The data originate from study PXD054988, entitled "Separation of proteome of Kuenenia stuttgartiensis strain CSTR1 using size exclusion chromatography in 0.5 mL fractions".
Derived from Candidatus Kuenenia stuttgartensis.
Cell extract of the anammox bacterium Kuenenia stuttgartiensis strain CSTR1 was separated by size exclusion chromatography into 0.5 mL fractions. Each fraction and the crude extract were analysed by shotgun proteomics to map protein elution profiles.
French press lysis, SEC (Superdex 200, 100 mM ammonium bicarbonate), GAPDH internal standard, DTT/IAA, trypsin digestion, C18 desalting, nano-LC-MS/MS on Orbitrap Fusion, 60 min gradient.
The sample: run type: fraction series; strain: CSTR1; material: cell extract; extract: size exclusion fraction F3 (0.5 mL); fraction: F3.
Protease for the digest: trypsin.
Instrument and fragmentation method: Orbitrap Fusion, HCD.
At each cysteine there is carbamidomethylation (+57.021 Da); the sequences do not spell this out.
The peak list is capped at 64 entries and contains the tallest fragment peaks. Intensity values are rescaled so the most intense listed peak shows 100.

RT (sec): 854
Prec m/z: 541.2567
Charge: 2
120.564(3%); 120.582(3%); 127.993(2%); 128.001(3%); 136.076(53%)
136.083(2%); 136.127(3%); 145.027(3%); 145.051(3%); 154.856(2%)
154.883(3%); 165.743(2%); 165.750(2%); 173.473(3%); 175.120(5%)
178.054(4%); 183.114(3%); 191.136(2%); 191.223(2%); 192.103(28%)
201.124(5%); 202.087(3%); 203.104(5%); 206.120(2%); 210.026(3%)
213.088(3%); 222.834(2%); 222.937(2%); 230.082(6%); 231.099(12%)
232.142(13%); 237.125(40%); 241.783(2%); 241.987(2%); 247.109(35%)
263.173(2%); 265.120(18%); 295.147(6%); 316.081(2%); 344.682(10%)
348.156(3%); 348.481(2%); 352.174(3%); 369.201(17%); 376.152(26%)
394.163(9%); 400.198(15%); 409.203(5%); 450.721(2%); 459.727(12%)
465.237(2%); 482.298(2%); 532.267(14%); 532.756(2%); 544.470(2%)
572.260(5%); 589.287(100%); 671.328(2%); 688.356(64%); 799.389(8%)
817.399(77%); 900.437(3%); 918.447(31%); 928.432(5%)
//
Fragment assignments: 175.120 = y1 +R | 232.142 = y2 +G | 369.201 = y3 +H | 532.267 = y4 +Y | 589.287 = y5 +G | 295.147 = y5++ | 688.356 = y6 +V | 344.682 = y6++ | 817.399 = y7 +E | 409.203 = y7++ | 918.447 = y8 +T | 459.727 = y8++ | 265.120 = b2 +YT | 394.163 = b3 +E | 352.174 = y3-NH3 | 572.260 = y5-NH3 | 671.328 = y6-NH3 | 799.389 = y7-H2O | 400.198 = y7-H2O++ | 900.437 = y8-H2O | 450.721 = y8-H2O++ | 247.109 = b2-H2O | 376.152 = b3-H2O | 237.125 = a2 | 203.104 = int. TE-CO | 213.088 = int. TE-H2O | 231.099 = int. TE | 136.076 = Y immonium
Putative IDs:
* YTEVGYHGR [0.99]
Bonds covered: 8 of 8; Protein's organism: Kuenenia stuttgartiensis; Observed mass: 1080.499 Da